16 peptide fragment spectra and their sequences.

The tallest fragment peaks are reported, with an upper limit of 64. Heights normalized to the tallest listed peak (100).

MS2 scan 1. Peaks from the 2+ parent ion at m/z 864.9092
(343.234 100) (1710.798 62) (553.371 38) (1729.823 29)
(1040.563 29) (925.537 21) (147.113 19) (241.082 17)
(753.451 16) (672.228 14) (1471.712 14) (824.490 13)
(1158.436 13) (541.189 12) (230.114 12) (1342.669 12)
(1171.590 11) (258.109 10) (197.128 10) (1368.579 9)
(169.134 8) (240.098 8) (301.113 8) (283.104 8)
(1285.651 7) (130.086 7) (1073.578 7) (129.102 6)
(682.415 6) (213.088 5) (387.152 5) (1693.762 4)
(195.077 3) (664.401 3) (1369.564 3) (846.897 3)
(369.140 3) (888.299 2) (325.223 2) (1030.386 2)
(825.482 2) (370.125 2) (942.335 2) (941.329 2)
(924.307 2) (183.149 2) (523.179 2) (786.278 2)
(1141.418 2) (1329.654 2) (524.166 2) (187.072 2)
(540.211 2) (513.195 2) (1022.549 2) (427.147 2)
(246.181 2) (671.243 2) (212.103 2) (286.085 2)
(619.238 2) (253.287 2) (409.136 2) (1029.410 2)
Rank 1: QEEGNMDTAAEPIPVK
Assignment confidence: 0.99
Calculated mass: 1727.8036 Da
Error: +0.1 ppm
Fragment matches:
129.102 → y_1-H2O
130.086 → y_1-NH3
147.113 → y_1
169.134 → int. PV-CO
187.072 → int. EG
197.128 → int. PV
230.114 → a_2
240.098 → b_2-H2O
241.082 → b_2-NH3
246.181 → y_2
258.109 → b_2
283.104 → int. EGN-H2O
301.113 → int. EGN
325.223 → y_3-H2O
343.234 → y_3
369.140 → b_3-H2O
370.125 → b_3-NH3
387.152 → b_3
427.147 → b_4-NH3
540.211 → b_5-H2O
541.189 → b_5-NH3
553.371 → y_5
664.401 → y_6-H2O
671.243 → b_6-H2O
672.228 → b_6-NH3
682.415 → y_6
753.451 → y_7
786.278 → b_7-H2O
824.490 → y_8
888.299 → b_8-NH3
925.537 → y_9
1022.549 → y_10-H2O
1030.386 → b_10-NH3
1040.563 → y_10
1158.436 → b_11-H2O
1285.651 → y_12
1342.669 → y_13
1368.579 → b_13-H2O
1369.564 → b_13-NH3
1471.712 → y_14

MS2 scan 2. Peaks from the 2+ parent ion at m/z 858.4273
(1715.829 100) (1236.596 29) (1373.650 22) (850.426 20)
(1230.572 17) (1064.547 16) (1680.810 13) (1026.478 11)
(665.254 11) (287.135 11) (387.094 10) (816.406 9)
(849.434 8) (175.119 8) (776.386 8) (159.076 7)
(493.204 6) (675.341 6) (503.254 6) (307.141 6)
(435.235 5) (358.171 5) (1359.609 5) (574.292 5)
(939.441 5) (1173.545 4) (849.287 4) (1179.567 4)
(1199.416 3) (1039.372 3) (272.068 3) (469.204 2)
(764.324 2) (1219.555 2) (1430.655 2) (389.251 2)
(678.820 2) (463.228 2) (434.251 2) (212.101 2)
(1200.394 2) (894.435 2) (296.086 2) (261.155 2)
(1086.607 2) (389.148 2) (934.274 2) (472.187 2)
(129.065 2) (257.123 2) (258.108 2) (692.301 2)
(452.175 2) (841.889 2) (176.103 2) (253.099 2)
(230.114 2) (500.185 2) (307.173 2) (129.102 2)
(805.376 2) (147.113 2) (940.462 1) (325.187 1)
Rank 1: QTLHGDGIQYNSLNR
Assignment confidence: 0.99
Calculated mass: 1714.8387 Da
Error: +0.8 ppm
Fragment matches:
175.119 → y_1
212.101 → b_2-H2O
230.114 → b_2
325.187 → b_3-H2O
463.228 → b_4-NH3
493.204 → int. QYNS
678.820 → y_12-NH3²⁺
692.301 → b_7-NH3
805.376 → b_8-NH3
849.434 → p-H2O²⁺
894.435 → y_7
1064.547 → y_9
1179.567 → y_10
1219.555 → y_11-NH3
1236.596 → y_11
1373.650 → y_12

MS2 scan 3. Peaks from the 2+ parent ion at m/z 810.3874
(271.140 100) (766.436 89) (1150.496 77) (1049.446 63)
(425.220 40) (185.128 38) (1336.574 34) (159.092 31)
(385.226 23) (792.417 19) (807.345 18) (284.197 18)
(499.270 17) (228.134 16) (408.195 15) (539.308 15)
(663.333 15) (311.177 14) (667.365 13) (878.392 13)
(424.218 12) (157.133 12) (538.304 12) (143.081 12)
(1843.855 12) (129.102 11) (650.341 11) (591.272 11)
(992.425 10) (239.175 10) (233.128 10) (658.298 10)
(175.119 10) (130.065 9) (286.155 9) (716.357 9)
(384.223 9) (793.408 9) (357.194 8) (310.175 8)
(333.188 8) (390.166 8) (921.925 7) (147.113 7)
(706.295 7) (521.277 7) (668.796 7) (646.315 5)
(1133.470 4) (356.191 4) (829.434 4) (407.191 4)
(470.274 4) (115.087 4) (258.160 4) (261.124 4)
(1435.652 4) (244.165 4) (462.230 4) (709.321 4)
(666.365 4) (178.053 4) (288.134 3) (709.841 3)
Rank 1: IAVWTGNATDEEGTR
Assignment confidence: 0.99
Calculated mass: 1618.7587 Da
Error: +0.9 ppm
Fragment matches:
157.133 → a_2
159.092 → W immonium
175.119 → y_1
185.128 → b_2
284.197 → b_3
333.188 → y_3
357.194 → int. AVW
462.230 → y_4
470.274 → b_4
591.272 → y_5
668.796 → y_12²⁺
706.295 → y_6
709.321 → y_13-H2O²⁺
807.345 → y_7
878.392 → y_8
992.425 → y_9
1049.446 → y_10
1133.470 → y_11-NH3
1150.496 → y_11
1336.574 → y_12
1435.652 → y_13

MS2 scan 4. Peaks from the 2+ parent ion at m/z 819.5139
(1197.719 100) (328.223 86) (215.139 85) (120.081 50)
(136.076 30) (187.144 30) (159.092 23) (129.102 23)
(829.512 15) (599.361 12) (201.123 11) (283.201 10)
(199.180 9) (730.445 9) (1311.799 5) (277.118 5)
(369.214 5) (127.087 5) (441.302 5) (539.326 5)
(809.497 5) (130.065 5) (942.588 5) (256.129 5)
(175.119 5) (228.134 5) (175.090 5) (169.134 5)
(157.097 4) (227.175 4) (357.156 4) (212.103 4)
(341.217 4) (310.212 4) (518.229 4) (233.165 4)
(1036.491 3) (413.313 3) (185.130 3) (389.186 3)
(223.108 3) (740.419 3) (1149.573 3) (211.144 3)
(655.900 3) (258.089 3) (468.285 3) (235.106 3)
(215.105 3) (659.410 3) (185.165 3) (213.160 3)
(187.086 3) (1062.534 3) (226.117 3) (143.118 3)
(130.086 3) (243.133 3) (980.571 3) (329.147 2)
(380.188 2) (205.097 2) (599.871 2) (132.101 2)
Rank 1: TLLLPSAIVAASAVIAK
Assignment confidence: 0.90
Calculated mass: 1637.0127 Da
Error: +0.3 ppm
Fragment matches:
129.102 → y_1-H2O
130.086 → y_1-NH3
185.165 → int. IV-CO
187.144 → a_2
199.180 → int. LL-CO
201.123 → y_2-NH3
211.144 → int. LP
213.160 → int. IV
215.139 → b_2
227.175 → int. LL
256.129 → int. PSA
310.212 → b_3-H2O
328.223 → b_3
369.214 → int. LPSA
413.313 → a_4
441.302 → b_4
599.361 → y_13²⁺
655.900 → y_14²⁺
659.410 → y_7
730.445 → y_8
829.512 → y_9
942.588 → y_10
1197.719 → y_13

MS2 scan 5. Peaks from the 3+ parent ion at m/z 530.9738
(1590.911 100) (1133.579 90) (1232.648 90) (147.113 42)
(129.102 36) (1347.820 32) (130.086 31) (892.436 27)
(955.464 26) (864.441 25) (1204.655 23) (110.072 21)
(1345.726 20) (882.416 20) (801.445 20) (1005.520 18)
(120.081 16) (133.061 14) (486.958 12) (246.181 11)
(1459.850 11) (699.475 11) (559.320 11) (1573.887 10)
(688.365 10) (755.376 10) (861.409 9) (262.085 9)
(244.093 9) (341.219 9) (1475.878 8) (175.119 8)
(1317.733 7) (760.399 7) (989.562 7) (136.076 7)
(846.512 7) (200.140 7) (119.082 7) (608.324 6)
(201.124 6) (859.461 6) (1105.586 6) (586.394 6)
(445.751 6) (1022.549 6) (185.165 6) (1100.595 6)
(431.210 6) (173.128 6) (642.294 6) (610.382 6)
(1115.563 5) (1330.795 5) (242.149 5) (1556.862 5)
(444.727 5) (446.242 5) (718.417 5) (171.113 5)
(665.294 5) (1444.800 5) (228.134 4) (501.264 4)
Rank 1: DQQNRLHLQVIVK
Assignment confidence: 0.99
Calculated mass: 1589.9002 Da
Error: -0.4 ppm
Fragment matches:
110.072 → H immonium
129.102 → y_1-H2O
130.086 → y_1-NH3
147.113 → y_1
200.140 → int. QV-CO
228.134 → int. QV
242.149 → int. LQ
244.093 → b_2
246.181 → y_2
341.219 → int. LQV
586.394 → y_5
610.382 → y_10²⁺
642.294 → b_5
699.475 → y_6
755.376 → b_6
864.441 → a_7
892.436 → b_7
1005.520 → b_8
1105.586 → a_9
1115.563 → b_9-H2O
1133.579 → b_9
1204.655 → a_10
1232.648 → b_10
1317.733 → a_11
1330.795 → y_11-NH3
1345.726 → b_11
1347.820 → y_11
1444.800 → b_12
1475.878 → y_12
1590.911 → p

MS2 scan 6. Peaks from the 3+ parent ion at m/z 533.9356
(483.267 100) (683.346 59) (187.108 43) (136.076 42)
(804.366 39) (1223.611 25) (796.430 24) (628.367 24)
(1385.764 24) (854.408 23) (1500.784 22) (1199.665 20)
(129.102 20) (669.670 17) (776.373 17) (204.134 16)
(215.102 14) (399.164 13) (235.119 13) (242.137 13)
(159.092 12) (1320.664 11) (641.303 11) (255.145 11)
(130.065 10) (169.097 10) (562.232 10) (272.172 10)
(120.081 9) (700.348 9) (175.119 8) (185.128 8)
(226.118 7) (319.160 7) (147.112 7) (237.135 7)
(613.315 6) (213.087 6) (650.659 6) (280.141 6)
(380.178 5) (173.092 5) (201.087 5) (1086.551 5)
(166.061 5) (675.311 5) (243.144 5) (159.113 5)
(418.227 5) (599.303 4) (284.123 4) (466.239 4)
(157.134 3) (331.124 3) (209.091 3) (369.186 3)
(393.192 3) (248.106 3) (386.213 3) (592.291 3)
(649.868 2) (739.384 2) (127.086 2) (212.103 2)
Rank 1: NKPDWYLAEPNPR
Assignment confidence: 0.99
Calculated mass: 1598.7841 Da
Error: +0.5 ppm
Fragment matches:
136.076 → Y immonium
157.134 → int. LA-CO
159.092 → W immonium
173.092 → int. AE-CO
175.119 → y_1
185.128 → int. LA
201.087 → int. AE
212.103 → int. PN
213.087 → int. PD
226.118 → b_2-NH3
242.137 → y_4²⁺
243.144 → b_2
255.145 → y_2-NH3
272.172 → y_2
369.186 → y_3-NH3
386.213 → y_3
399.164 → int. PDW
466.239 → y_4-NH3
483.267 → y_4
562.232 → int. PDWY
641.303 → b_5
675.311 → int. PDWYL
683.346 → y_6
776.373 → a_6
796.430 → y_7
804.366 → b_6

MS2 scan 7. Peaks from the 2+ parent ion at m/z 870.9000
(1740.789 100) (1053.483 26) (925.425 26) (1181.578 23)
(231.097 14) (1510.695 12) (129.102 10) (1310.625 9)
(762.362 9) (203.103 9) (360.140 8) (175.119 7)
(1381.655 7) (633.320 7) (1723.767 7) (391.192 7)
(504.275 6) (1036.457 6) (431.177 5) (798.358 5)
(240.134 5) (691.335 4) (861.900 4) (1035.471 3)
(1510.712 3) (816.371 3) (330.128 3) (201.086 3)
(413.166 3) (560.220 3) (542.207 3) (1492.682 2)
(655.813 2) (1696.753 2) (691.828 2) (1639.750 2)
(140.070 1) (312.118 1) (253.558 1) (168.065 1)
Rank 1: TEEAEKQYEEISER
Assignment confidence: 0.99
Calculated mass: 1739.7850 Da
Error: +0.3 ppm
Fragment matches:
175.119 → y_1
201.086 → int. EA
203.103 → a_2
231.097 → b_2
312.118 → int. EEA-H2O
330.128 → int. EEA
360.140 → b_3
391.192 → y_3
413.166 → b_4-H2O
431.177 → b_4
504.275 → y_4
542.207 → b_5-H2O
560.220 → b_5
633.320 → y_5
655.813 → y_10²⁺
691.335 → y_11²⁺
762.362 → y_6
798.358 → b_7-H2O
816.371 → b_7
861.900 → p-H2O²⁺
925.425 → y_7
1035.471 → y_8-H2O
1036.457 → y_8-NH3
1053.483 → y_8
1181.578 → y_9
1310.625 → y_10
1381.655 → y_11
1492.682 → y_12-H2O
1510.695 → y_12
1639.750 → y_13
1740.789 → p

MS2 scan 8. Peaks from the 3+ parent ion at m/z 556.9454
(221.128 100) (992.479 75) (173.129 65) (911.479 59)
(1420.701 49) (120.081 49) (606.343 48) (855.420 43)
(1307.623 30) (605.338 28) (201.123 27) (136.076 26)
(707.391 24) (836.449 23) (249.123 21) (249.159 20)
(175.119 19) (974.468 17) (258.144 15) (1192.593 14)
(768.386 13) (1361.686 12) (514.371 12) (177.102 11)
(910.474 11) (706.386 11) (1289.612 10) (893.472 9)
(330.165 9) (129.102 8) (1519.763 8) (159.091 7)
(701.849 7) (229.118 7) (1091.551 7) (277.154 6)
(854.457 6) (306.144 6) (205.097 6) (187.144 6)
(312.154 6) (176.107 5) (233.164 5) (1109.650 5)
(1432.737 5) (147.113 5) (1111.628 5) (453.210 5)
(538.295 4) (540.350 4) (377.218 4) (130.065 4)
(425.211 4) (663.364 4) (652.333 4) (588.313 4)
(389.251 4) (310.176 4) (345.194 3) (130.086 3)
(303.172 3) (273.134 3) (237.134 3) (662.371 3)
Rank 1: TFIDTVHSYSETIR
Assignment confidence: 0.99
Calculated mass: 1667.8155 Da
Error: -0.7 ppm
Fragment matches:
120.081 → F immonium
136.076 → Y immonium
173.129 → int. TV-CO
175.119 → y_1
201.123 → int. TV
221.128 → a_2
229.118 → int. ID
237.134 → int. VH
249.123 → b_2
312.154 → int. IDT-H2O
330.165 → int. IDT
389.251 → y_3
425.211 → int. TVHS
453.210 → int. DTVH
701.849 → y_12-H2O²⁺
768.386 → y_6
855.420 → y_7
974.468 → y_8-H2O
992.479 → y_8
1091.551 → y_9
1192.593 → y_10
1289.612 → y_11-H2O
1307.623 → y_11
1420.701 → y_12

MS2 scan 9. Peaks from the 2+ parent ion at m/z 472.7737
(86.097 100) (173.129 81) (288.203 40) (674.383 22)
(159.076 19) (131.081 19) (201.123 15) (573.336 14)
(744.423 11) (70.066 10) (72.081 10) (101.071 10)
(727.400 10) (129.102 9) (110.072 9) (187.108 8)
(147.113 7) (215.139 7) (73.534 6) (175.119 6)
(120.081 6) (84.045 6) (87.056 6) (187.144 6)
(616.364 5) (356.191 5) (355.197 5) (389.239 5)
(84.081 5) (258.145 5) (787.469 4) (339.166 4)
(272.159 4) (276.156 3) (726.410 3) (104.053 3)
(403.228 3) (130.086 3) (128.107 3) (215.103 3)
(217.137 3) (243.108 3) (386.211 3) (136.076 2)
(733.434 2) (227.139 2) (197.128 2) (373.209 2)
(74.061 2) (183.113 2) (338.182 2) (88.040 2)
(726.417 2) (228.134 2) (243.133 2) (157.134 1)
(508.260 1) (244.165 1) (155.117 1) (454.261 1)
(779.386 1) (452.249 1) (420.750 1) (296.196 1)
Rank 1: SIQNLLEK
Assignment confidence: 0.98
Calculated mass: 943.5338 Da
Error: -1.1 ppm
Fragment matches:
84.045 → E-H2O immonium
84.081 → K-NH3 immonium
86.097 → L/I immonium
87.056 → N immonium
101.071 → Q immonium
129.102 → y_1-H2O
130.086 → y_1-NH3
147.113 → y_1
173.129 → a_2
183.113 → b_2-H2O
201.123 → b_2
215.139 → int. LE-CO
228.134 → int. NL
243.108 → int. QN
243.133 → int. LE
258.145 → y_2-H2O
276.156 → y_2
356.191 → int. IQN
389.239 → y_3
616.364 → y_5
726.417 → y_6-H2O
727.400 → y_6-NH3
744.423 → y_6

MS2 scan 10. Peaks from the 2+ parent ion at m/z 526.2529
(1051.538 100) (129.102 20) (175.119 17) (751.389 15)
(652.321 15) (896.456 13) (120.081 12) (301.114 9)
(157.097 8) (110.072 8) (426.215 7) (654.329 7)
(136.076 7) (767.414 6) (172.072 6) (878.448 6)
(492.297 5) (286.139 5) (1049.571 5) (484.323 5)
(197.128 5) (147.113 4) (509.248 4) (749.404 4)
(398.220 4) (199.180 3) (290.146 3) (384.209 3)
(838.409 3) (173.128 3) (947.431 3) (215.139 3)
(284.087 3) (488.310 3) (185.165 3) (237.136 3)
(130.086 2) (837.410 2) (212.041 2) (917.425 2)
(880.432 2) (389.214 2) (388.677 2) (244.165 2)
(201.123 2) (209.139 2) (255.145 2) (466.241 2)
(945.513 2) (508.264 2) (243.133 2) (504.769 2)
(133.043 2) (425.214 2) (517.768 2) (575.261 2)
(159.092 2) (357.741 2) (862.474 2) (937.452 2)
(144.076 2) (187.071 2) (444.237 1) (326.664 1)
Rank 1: NGEVC[+57.0215]GFIR
Assignment confidence: 0.99
Calculated mass: 1050.4917 Da
Error: -0.4 ppm
Fragment matches:
120.081 → F immonium
133.043 → C(cam) immonium
144.076 → a_2
172.072 → b_2
175.119 → y_1
284.087 → b_3-NH3
286.139 → int. GEV
301.114 → b_3
326.664 → y_5²⁺
492.297 → y_4
652.321 → y_5
751.389 → y_6
880.432 → y_7
937.452 → y_8

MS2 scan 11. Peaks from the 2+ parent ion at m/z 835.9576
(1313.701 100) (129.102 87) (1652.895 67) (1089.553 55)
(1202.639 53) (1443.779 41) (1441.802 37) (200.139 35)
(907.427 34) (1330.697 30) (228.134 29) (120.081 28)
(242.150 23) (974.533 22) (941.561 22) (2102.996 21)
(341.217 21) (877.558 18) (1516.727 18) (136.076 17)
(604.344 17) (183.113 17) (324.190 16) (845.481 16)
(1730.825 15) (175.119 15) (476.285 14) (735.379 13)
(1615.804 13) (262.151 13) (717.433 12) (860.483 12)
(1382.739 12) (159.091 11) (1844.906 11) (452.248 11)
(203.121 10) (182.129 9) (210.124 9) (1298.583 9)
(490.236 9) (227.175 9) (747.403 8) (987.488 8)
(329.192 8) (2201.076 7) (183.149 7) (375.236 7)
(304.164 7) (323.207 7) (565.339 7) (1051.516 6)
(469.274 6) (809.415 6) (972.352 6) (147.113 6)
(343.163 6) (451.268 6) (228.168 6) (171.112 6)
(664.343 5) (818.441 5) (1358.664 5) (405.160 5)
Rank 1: QVLQLDEQIQTLSR
Assignment confidence: 0.99
Calculated mass: 1669.8999 Da
Error: +0.4 ppm
Fragment matches:
175.119 → y_1
200.139 → a_2
210.124 → b_2-H2O
228.134 → b_2
262.151 → y_2
323.207 → b_3-H2O
324.190 → b_3-NH3
341.217 → b_3
375.236 → y_3
451.268 → b_4-H2O
452.248 → b_4-NH3
469.274 → b_4
476.285 → y_4
565.339 → b_5-NH3
604.344 → y_5
717.433 → y_6
845.481 → y_7
974.533 → y_8
1089.553 → y_9
1202.639 → y_10
1330.697 → y_11
1443.779 → y_12

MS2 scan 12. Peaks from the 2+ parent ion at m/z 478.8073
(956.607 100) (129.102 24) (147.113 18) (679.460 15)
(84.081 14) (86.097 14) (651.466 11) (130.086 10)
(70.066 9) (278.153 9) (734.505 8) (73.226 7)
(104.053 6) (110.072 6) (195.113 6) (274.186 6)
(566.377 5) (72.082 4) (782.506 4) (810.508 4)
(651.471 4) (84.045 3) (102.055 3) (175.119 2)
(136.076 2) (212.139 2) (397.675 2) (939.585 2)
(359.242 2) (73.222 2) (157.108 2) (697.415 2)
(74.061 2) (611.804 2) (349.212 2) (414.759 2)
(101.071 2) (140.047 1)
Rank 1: RKPLALMK
Assignment confidence: 0.90
Calculated mass: 955.6001 Da
Error: -0.0 ppm
Fragment matches:
70.066 → P immonium
84.081 → K-NH3 immonium
86.097 → L/I immonium
104.053 → M immonium
129.102 → y_1-H2O
130.086 → y_1-NH3
147.113 → y_1
278.153 → y_2
566.377 → b_5
651.466 → a_6
679.460 → b_6
782.506 → a_7
810.508 → b_7
956.607 → p

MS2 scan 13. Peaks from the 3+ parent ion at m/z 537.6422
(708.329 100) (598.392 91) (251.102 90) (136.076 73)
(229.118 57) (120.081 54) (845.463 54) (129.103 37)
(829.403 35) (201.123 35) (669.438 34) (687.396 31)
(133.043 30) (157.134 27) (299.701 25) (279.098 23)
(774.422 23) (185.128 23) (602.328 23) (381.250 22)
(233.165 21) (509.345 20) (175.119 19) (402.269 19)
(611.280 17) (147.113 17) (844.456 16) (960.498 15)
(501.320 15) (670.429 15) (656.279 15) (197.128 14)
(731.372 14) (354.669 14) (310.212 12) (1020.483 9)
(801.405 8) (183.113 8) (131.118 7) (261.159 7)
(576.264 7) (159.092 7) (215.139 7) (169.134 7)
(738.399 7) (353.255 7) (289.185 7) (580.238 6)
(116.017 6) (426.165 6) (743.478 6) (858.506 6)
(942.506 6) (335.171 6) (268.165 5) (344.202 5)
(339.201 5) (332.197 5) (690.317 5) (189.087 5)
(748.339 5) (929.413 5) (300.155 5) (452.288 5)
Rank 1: KPIGLC[+57.0215]C[+57.0215]IAPVIAAK
Assignment confidence: 0.99
Calculated mass: 1609.9048 Da
Error: -0.0 ppm
Fragment matches:
129.103 → y_1-H2O
133.043 → C(cam) immonium
147.113 → y_1
201.123 → y_2-NH3
268.165 → int. PIG
289.185 → y_3
299.701 → y_6²⁺
310.212 → int. PVI
381.250 → int. PIGL
402.269 → y_4
452.288 → int. PVIAA
509.345 → b_5
598.392 → y_6
669.438 → y_7
829.403 → b_7
942.506 → b_8

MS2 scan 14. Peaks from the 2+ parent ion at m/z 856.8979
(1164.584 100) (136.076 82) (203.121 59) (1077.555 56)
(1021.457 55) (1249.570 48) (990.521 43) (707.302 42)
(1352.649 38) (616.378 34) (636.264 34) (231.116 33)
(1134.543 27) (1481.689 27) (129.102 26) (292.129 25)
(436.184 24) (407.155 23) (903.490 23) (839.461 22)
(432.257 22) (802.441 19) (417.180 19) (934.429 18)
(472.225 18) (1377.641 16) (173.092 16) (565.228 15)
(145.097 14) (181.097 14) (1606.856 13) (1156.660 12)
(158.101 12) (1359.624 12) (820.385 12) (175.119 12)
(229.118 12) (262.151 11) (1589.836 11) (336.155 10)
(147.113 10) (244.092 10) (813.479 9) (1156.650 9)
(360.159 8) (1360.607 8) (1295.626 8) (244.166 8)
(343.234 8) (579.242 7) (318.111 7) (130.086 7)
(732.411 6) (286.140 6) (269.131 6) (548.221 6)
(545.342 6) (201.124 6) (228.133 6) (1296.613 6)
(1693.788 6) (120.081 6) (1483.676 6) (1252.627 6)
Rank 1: TAYQDLSNLAAEC[+57.0215]EK
Assignment confidence: 0.90
Calculated mass: 1711.7723 Da
Error: +5.2 ppm
Fragment matches:
129.102 → y_1-H2O
130.086 → y_1-NH3
136.076 → Y immonium
145.097 → a_2
147.113 → y_1
173.092 → b_2
336.155 → b_3
407.155 → int. YQD
436.184 → y_3
565.228 → y_4
579.242 → b_5
636.264 → y_5
707.302 → y_6
820.385 → y_7
934.429 → y_8
1021.457 → y_9
1134.543 → y_10
1249.570 → y_11
1359.624 → y_12-H2O
1360.607 → y_12-NH3
1377.641 → y_12

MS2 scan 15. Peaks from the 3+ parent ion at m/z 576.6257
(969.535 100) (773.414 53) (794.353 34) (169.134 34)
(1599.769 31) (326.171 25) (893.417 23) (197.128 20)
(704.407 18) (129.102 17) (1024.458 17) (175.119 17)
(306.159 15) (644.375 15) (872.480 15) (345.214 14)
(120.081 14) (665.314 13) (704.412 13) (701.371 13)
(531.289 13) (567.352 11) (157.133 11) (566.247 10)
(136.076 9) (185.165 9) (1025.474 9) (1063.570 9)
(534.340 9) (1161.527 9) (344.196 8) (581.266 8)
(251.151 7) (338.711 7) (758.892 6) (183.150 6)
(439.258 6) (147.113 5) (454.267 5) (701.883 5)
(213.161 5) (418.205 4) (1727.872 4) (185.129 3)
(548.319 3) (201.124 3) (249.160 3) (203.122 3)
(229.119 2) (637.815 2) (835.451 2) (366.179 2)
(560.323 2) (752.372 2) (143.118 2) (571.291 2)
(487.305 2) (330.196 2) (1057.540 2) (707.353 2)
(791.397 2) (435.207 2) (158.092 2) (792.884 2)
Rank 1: KPIDLHMVEVMEMR
Assignment confidence: 0.99
Calculated mass: 1726.8569 Da
Error: -0.9 ppm
Fragment matches:
158.092 → y_1-NH3
175.119 → y_1
306.159 → y_2
326.171 → int. PID
344.196 → b_6-NH3²⁺
366.179 → int. DLH
435.207 → y_3
439.258 → int. PIDL
454.267 → b_4
566.247 → y_4
567.352 → b_5
581.266 → y_9²⁺
637.815 → y_10²⁺
665.314 → y_5
704.407 → b_6
707.353 → int. PIDLHM
791.397 → y_13-H2O²⁺
794.353 → y_6
835.451 → b_7
893.417 → y_7
1024.458 → y_8
1063.570 → b_9
1161.527 → y_9
1599.769 → y_13
1727.872 → p

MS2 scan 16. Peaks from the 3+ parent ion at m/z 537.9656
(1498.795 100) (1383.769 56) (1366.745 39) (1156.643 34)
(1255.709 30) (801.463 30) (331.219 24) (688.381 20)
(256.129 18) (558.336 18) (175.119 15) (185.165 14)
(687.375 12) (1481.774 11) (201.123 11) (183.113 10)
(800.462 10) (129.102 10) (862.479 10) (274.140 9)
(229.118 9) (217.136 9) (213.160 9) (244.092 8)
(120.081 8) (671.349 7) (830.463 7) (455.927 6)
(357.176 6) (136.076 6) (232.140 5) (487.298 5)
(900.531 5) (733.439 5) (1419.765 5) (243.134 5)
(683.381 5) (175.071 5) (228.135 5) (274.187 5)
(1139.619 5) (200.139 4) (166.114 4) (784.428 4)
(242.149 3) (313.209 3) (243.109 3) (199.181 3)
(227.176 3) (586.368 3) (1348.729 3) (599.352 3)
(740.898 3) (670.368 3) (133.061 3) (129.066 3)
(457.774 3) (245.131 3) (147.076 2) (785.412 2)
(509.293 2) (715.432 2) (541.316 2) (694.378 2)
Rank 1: IDQVNQLLELDRR
Assignment confidence: 0.99
Calculated mass: 1610.8740 Da
Error: +0.6 ppm
Fragment matches:
166.114 → y_2²⁺
175.119 → y_1
199.181 → int. LL-CO
200.139 → int. QV-CO
201.123 → a_2
227.176 → int. LL
228.135 → int. QV
229.118 → b_2
242.149 → int. QL
243.109 → int. NQ
243.134 → int. LE
244.092 → int. DQ
313.209 → y_2-H2O
331.219 → y_2
357.176 → b_3
457.774 → y_7²⁺
541.316 → y_4-H2O
670.368 → y_5-H2O
671.349 → y_5-NH3
683.381 → y_11-H2O²⁺
740.898 → y_12-H2O²⁺
784.428 → y_6-NH3
801.463 → y_6
1139.619 → y_9-NH3
1156.643 → y_9
1255.709 → y_10
1366.745 → y_11-NH3
1383.769 → y_11
1419.765 → b_12-H2O
1481.774 → y_12-NH3
1498.795 → y_12

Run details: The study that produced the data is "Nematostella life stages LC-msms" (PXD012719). The specimen is from Nematostella vectensis. The digestion used trypsin. Instrument | Q Exactive. Multiply charged fragments may be listed at their singly charged m/z, since the data were charge-deconvoluted.